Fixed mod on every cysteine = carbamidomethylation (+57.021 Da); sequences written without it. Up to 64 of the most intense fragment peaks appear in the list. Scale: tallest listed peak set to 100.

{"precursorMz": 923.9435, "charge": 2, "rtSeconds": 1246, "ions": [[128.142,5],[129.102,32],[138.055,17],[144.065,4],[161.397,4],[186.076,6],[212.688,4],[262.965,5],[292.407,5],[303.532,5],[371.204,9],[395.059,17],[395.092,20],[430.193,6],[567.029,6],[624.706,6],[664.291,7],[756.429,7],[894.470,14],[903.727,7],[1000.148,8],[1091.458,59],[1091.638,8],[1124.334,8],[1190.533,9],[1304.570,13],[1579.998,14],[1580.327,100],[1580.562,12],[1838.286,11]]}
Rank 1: VKDSLNVSESTSNDHSK
Probability correct: 90%
Formula: C74H123N23O32
Cleavages seen: 4 of 16
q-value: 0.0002
Protein match: Putative eukaryotic translation initiation factor 4e-binding protein (G4VLC5)
Location: 92-108
Taxon: Schistosoma mansoni
Neutral mass: 1845.872 Da
Order not fixed by the main ion series: V1-L5, S8-D14, H15-K17
Marked peaks:
- y1-H2O, 129.102
- y3, 371.204
- int. DSLN, 430.193
- b7, 756.429
- y10, 1091.458
- y11, 1190.533
- y12, 1304.570

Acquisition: Sample: Schistosoma mansoni. The sample: material: esophageal fragment; time: adult, 45 days after mouse infection. Protease: trypsin.